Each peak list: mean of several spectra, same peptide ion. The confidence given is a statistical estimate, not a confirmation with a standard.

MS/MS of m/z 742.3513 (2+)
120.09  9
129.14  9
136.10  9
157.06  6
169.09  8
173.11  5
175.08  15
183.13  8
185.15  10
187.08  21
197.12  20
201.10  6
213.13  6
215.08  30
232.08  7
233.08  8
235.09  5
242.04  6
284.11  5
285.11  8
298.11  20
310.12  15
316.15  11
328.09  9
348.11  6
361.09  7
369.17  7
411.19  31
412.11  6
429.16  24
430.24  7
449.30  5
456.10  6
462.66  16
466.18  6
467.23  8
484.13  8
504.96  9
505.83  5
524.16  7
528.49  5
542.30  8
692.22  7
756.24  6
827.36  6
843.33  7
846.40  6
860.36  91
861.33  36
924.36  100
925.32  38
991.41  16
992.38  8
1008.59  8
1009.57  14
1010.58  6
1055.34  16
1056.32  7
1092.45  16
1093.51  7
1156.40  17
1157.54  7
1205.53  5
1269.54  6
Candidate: LTLTMPASM(+15.99)SMER 65% or LTLTMPASMSM(+15.99)ER 35%
Too few site-determining ions to place the modification firmly.
From protein: Cysteine synthase (P80608)
Marked peaks (first sequence): {"y8": 924.36, "y8 isotope": 925.32, "b4-H2O": 411.19, "b2": 215.08, "b4": 429.16, "a2": 187.08, "b2-H2O": 197.12, "y10": 1156.40, "y9": 1055.34, "y8 2+": 462.66, "y1": 175.08, "b3-H2O": 310.12, "b3": 328.09, "b5-H2O": 542.30, "y9 isotope": 1056.32, "y10 isotope": 1157.54, "b4 isotope": 430.24, "b4-H2O isotope": 412.11, "y7": 827.36, "y6": 756.24, "y1-H2O": 157.06, "y11": 1269.54}

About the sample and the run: Organism(s): Zea mays. Spectra were acquired by HCD fragmentation. Fragments were measured at unit resolution, so match them within 0.5 m/z.